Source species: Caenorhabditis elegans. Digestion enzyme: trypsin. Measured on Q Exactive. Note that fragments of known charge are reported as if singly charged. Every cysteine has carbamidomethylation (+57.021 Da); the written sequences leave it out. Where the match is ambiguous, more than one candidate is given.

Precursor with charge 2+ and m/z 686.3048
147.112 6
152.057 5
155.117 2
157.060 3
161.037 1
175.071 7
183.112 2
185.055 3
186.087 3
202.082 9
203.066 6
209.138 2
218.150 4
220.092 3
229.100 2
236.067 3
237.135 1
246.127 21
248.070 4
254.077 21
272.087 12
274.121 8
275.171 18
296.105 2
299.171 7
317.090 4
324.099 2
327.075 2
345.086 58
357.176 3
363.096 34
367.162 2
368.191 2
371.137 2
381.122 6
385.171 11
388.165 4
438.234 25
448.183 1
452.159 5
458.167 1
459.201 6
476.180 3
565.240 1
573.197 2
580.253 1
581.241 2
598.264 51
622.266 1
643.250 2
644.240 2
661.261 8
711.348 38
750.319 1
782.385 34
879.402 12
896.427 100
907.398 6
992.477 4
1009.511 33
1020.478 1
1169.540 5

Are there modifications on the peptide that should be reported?
No modifications to list.

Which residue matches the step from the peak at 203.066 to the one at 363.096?
The spacing comes out at 160.030. That corresponds to cysteine (C) with carbamidomethylation, residue mass 160.031.

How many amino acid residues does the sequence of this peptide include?
Length: 12 residues.

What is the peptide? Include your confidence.
DSCINAICYGAK
Posterior probability: 99%

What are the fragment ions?
y1 = 147.112, a2 = 175.071, b2-H2O = 185.055, NA internal = 186.087, b2 = 203.066, y2 = 218.150, CI-CO internal = 246.127, SC internal = 248.070, CI internal = 274.121, y3 = 275.171, CY-CO internal = 296.105, INA internal = 299.171, CY internal = 324.099, b3-H2O = 345.086, b3 = 363.096, CYG internal = 381.122, CIN internal = 388.165, y4 = 438.234, a4 = 448.183, CYGA internal = 452.159, b4-H2O = 458.167, CINA internal = 459.201, b4 = 476.180, b5-NH3 = 573.197, y5-NH3 = 581.241, y5 = 598.264, b6-H2O = 643.250, b6 = 661.261, y6 = 711.348, y7 = 782.385, y8-NH3 = 879.402, y8 = 896.427, y9-NH3 = 992.477, y9 = 1009.511, y10 = 1169.540